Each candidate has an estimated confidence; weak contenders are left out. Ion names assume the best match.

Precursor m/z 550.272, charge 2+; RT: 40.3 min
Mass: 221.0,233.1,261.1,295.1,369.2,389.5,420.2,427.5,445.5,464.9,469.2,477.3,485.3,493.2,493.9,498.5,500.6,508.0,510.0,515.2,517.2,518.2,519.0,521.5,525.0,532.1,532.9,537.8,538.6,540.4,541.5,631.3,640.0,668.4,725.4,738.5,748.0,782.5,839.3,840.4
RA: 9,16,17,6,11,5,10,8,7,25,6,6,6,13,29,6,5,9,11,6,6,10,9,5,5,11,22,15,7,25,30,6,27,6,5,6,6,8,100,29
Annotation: 469.2 y3, 540.4 y4, 668.4 y5, 725.4 y6, 782.5 y7, 839.3 y8, 420.2 y8++, 493.9 y9++, 261.1 b2, 631.3 b7, 233.1 a2, 541.5 parent-H2O++, 840.4 y8 M+1
ID: LFGGGQAFM(+15.99)R
Confidence: 99%
Elemental formula: C49H74N14O13S; Theoretical neutral mass: 1098.5280 Da; Bond coverage: 7 of 9; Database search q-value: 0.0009

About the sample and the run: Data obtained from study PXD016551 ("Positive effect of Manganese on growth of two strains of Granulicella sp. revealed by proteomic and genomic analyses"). The sample was sourced from Granulicella sp. Sample details: strain: WH15; genome: CP042596; material: cells (cytosolic protein extract); time: day 4 of growth; medium: PSYL5 medium. For digestion, trypsin was used. The peptide ions were fragmented by CID; the mass spectrometer was LTQ Orbitrap Velos. Fragment m/z values are accurate only to about 0.5.